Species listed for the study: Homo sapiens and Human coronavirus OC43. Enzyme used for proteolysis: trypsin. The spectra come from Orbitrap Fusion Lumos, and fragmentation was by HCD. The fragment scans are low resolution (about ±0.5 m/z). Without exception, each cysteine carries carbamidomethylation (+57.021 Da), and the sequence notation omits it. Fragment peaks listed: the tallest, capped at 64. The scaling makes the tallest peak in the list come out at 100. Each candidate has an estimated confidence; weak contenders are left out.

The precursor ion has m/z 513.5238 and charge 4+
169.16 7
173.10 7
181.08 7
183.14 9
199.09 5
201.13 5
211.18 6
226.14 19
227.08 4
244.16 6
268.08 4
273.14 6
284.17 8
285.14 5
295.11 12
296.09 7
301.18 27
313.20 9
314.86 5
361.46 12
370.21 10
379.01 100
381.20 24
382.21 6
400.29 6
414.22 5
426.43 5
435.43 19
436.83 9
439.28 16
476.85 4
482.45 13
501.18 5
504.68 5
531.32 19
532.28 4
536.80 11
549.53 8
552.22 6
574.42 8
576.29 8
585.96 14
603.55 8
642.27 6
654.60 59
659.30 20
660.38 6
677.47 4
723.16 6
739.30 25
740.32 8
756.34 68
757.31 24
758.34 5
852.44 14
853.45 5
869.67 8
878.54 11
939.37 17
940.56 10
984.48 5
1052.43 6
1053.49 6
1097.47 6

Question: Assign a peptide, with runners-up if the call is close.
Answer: ENSLYHPILDIPQMRPK
Estimated confidence: 99%

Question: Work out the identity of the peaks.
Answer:
* 400.29 = y3
* 531.32 = y4
* 659.30 = y5
* 756.34 = y6
* 379.01 = y6^2
* 435.43 = y7^2
* 984.48 = y8
* 1097.47 = y9
* 549.53 = y9^2
* 654.60 = y11^2
* 436.83 = y11^3
* 723.16 = y12^2
* 482.45 = y12^3
* 536.80 = y13^3
* 642.27 = y5-NH3
* 739.30 = y6-NH3
* 313.20 = b3-H2O
* 226.14 = y2-H2O or b2-H2O
* 532.28 = y4+i
* 660.38 = y5+i
* 740.32 = y6-NH3+i
* 757.31 = y6+i

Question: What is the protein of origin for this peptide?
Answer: Ral GTPase-activating protein subunit alpha-1 (RALGAPA1, Q6GYQ0, Homo sapiens), residues 259 to 275.